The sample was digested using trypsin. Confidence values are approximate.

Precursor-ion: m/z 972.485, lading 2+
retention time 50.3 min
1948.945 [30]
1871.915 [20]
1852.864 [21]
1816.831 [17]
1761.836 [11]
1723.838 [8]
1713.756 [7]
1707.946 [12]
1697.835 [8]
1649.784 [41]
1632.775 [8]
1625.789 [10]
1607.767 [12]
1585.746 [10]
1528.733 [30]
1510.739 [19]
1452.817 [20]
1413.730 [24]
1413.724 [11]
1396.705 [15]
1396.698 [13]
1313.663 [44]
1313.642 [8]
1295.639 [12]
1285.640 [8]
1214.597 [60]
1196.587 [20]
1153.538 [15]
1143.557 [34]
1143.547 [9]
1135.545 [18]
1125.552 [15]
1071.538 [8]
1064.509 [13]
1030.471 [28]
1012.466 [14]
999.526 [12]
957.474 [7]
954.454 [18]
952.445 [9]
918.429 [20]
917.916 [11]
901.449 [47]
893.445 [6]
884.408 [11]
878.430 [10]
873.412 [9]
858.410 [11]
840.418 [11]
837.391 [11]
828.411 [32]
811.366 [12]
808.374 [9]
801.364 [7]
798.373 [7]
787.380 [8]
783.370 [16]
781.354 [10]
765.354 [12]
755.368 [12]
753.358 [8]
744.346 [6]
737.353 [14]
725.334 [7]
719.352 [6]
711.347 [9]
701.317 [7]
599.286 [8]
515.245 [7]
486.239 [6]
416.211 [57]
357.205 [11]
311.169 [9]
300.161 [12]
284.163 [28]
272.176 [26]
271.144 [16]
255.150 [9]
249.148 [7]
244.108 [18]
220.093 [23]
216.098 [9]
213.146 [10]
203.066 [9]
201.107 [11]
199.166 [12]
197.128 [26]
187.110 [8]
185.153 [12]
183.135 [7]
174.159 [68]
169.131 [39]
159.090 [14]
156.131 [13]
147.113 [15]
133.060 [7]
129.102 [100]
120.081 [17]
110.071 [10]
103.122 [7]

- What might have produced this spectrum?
  ENLFFNHQLAVTNPVSN
Match probability: 0.99

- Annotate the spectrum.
  110.07 is imm. H, 120.08 is imm. F, 133.06 is y1, 203.07 is y2-NH3, 216.10 is a2, 220.09 is y2, 311.17 is int NPV, 416.21 is y4, 486.24 is b4-H2O, 599.29 is b10-NH3++, 765.35 is b6, 884.41 is b7-H2O, 1012.47 is b8-H2O, 1030.47 is b8, 1125.55 is b9-H2O, 1143.56 is b9, 1196.59 is b10-H2O, 1214.60 is b10, 1295.64 is b11-H2O, 1313.66 is b11, 1396.70 is b12-H2O, 1510.74 is b13-H2O, 1528.73 is b13, 1607.77 is b14-H2O, 1625.79 is b14

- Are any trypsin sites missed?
  No.